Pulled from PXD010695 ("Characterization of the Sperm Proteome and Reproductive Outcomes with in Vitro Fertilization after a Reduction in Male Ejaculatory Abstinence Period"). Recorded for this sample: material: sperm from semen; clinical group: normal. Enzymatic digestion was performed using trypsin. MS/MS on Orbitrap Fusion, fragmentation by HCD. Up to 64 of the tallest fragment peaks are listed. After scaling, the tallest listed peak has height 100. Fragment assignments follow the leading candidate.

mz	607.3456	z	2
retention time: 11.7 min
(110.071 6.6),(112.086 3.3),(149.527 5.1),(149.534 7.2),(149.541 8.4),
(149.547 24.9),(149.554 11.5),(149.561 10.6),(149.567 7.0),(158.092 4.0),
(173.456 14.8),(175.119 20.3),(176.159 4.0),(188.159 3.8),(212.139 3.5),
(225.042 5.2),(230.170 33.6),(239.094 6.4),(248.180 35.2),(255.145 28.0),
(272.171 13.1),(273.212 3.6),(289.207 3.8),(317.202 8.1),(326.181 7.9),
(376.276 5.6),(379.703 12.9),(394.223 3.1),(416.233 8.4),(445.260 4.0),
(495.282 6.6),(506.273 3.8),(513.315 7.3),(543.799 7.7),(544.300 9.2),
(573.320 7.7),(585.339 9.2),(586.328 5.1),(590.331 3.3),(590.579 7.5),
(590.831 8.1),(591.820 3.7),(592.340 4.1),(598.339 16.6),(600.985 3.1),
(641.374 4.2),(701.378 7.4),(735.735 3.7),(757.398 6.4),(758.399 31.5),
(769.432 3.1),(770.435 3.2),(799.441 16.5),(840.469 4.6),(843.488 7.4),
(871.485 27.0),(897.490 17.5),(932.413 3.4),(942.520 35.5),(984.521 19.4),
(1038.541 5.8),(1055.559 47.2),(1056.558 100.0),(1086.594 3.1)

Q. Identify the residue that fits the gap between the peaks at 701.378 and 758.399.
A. The difference is 57.021, which corresponds to glycine (G), residue mass 57.021.

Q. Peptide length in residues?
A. It contains 10 residues.

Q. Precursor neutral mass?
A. The neutral mass is 1212.677 Da, from (m/z − 1.00728) × 2.

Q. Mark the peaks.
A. 175.12 y1 +R, 272.17 y2 +P, 513.32 y5 +GLA, 641.37 y6 +Q, 769.43 y7 +Q, 840.47 y8 +A, 897.49 y9 +G, 317.20 b1 +(tmt)-S, 445.26 b3 +GA, 573.32 b4 +Q, 701.38 b5 +Q, 758.40 b6 +G, 871.49 b7 +L, 942.52 b8 +A, 158.09 y1-NH3, 255.15 y2-NH3, 326.18 y3-NH3, 289.21 a1, 843.49 a7, 598.34 precursor-H2O²⁺, 112.09 Imm-R-NH3, 230.17 whole tag

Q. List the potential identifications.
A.
1) (tmt)-SGAQQGLAPR [99%]

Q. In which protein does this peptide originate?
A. Coiled-coil domain-containing protein 9B (CCDC9B, Q6ZUT6), residues 495 to 504.